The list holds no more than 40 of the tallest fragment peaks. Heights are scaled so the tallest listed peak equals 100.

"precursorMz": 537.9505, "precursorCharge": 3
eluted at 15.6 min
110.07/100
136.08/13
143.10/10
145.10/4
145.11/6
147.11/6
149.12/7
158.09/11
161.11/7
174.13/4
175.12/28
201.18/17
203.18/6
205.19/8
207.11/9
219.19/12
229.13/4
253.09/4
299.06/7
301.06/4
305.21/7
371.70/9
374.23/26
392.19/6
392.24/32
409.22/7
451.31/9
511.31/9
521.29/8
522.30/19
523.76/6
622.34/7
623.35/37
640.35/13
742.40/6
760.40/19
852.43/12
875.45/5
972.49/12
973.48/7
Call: no peptide assigned

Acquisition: For digestion, trypsin was used. The instrument in this experiment was Q Exactive.